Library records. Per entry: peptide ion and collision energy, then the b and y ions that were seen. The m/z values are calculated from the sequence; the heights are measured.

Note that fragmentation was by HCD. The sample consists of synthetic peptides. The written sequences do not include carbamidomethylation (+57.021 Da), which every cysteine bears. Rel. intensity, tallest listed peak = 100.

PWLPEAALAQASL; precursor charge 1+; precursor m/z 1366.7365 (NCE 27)
970.5204; 100.0 <y10> / 765.3930; 70.0 <b7> / 878.4771; 67.0 <b8>
949.5142; 64.0 <b9> / 1148.6099; 62.0 <b11> / 1077.5728; 52.0 <b10>
694.3559; 36.0 <b6> / 397.2234; 33.0 <b3> / 1235.6418; 24.0 <b12>
1083.6045; 20.0 <y11> / 623.3188; 18.0 <b5> / 284.1393; 14.0 <b2>
494.2762; 5.0 <b4> / 673.3879; 4.0 <y7> / 744.4250; 4.0 <y8>
418.2296; 3.0 <y4> / 602.3508; 3.0 <y6> / 489.2667; 2.0 <y5>
1269.6837; 1.0 <y12>

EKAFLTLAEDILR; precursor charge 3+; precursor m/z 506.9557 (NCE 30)
716.3937; 100.0 <y6> / 645.3566; 80.0 <y5> / 516.3140; 57.0 <y4>
401.2871; 21.0 <y3> / 175.1190; 20.0 <y1> / 690.3821; 20.0 <b6>
829.4778; 20.0 <y7> / 288.2030; 16.0 <y2> / 803.4662; 10.0 <b7>
589.3344; 7.0 <b5> / 415.2425; 6.0 <y7^2+> / 358.7005; 5.0 <y6^2+>
930.5255; 4.0 <y8> / 258.1448; 3.0 <b2> / 874.5033; 3.0 <b8>
329.1819; 2.0 <b3> / 345.6947; 2.0 <b6^2+> / 476.2504; 2.0 <b4>
402.2367; 1.0 <b7^2+>

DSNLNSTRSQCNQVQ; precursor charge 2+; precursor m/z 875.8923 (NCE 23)
753.3235; 100.0 <b13^2+> / 802.8577; 92.0 <b14^2+> / 246.1448; 38.0 <y2>
147.0764; 28.0 <y1> / 1103.5076; 19.0 <b10> / 888.4170; 18.0 <b8>
317.1092; 13.0 <b3> / 430.1932; 13.0 <b4> / 689.2943; 12.0 <b12^2+>
1207.5485; 9.0 <y10> / 648.2770; 8.0 <y5> / 1263.5382; 8.0 <b11>
1321.5913; 8.0 <y11> / 488.2463; 7.0 <y4> / 544.2361; 7.0 <b5>
374.2034; 6.0 <y3> / 863.3676; 6.0 <y7> / 975.4490; 6.0 <b9>
1019.4687; 6.0 <y8> / 1120.5164; 6.0 <y9> / 1377.5812; 6.0 <b12>
631.2682; 5.0 <b6> / 776.3356; 5.0 <y6> / 1505.6398; 5.0 <b13>
632.2728; 3.0 <b11^2+> / 717.8413; 3.0 <y12^2+> / 774.8628; 3.0 <y13^2+>
732.3159; 2.0 <b7> / 661.2993; 1.0 <y11^2+> / 1604.7081; 1.0 <b14>

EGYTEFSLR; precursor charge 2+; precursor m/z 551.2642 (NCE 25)
522.3035; 100.0 <y4> / 651.3461; 66.0 <y5> / 752.3937; 62.0 <y6>
375.2350; 40.0 <y3> / 187.0713; 11.0 <b2> / 376.7005; 11.0 <y6^2+>
915.4570; 10.0 <y7> / 175.1190; 9.0 <y1> / 288.2030; 9.0 <y2>
458.2322; 9.0 <y7^2+> / 350.1347; 7.0 <b3> / 972.4785; 6.0 <y8>
451.1823; 3.0 <b4> / 580.2249; 2.0 <b5>